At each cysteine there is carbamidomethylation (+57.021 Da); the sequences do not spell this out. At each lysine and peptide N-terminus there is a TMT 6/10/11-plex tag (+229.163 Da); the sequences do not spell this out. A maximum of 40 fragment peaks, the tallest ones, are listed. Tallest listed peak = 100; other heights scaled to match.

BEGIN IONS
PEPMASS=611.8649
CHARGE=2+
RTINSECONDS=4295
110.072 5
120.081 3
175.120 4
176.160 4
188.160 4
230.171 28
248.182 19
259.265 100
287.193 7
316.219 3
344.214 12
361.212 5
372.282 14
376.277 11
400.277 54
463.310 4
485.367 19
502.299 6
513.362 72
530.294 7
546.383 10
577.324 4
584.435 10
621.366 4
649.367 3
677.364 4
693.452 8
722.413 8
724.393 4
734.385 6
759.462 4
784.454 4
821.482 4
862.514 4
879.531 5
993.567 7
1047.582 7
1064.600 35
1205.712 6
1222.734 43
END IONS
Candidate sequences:
1. MIFTVINR - 0.90
Chemical formula: C53[13C]4H96N13[15N]O13S
Calculated mass: 1221.7107 Da
Error: +3.8 ppm
Matched intensity: 11%
Source protein: Probable spore germination protein GerPD (gerPD, O06718)
Residues: 1-8
Species: Bacillus subtilis
What each peak is: 175.120 -> y1 | 862.514 -> y7 | 361.212 -> b1 | 621.366 -> b3 | 722.413 -> b4 | 821.482 -> b5 | 120.081 -> imm(F) | 230.171 -> cleaved tag

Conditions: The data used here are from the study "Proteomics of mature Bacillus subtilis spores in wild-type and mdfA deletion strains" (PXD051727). The sample under study is from Bacillus subtilis PY79. Sample details: strain: PY79; material: mature spores; extract: high pH reversed-phase peptide fraction; fraction: 8. Protease for the digest: trypsin. MS/MS acquired on Orbitrap Fusion.